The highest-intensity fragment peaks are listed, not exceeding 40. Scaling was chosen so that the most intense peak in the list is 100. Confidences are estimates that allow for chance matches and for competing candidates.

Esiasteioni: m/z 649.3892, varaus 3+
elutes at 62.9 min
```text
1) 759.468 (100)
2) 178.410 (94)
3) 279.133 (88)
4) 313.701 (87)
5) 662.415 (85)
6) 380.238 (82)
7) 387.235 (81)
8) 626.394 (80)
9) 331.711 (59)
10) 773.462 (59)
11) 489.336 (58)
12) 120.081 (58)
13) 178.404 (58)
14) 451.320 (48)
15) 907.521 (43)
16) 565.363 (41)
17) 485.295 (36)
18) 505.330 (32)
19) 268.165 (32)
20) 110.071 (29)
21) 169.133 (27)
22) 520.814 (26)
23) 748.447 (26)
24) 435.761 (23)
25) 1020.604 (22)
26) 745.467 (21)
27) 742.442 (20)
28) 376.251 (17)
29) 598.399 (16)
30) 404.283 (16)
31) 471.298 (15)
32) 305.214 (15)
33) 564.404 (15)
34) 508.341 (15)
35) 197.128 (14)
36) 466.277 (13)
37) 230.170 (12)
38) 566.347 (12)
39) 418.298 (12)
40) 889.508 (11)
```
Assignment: [+304.2071]-ALHFPVAFPPGGK[+304.2071], secure, 99%
Modifications: a TMTpro tag on the N-terminus and a TMTpro tag on K13
Chemical formula: C82[13C]14H146N18[15N]4O20
Monoisotopic mass: 1945.1435 Da
Precursor mass error: +1.2 ppm
Intensity explained: 71%
Protein: PAX-interacting protein 1 (PAXIP1, Q6ZW49)
Species: Homo sapiens
Neutral mass: 1945.146 Da
Ion assignments: 451.320: y(1) | 508.341: y(2) | 565.363: y(3) | 662.415: y(4) | 331.711: y(4)++ | 759.468: y(5) | 380.238: y(5)++ | 376.251: b(1) | 489.336: b(2) | 626.394: b(3) | 313.701: b(3)++ | 773.462: b(4) | 387.235: b(4)++ | 435.761: b(5)++ | 485.295: b(6)++ | 520.814: b(7)++ | 742.442: y(5)-NH3 | 889.508: y(6)-NH3 | 598.399: a(3) | 745.467: a(4) | 169.133: internal PV-CO | 197.128: internal PV | 268.165: internal PVA | 110.071: immonium H | 120.081: immonium F | 305.214: intact tag

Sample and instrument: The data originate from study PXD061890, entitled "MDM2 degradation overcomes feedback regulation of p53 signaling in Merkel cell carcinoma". Origin (species): Homo sapiens. Digestion: trypsin. Run on Orbitrap Fusion Lumos, fragmented with HCD.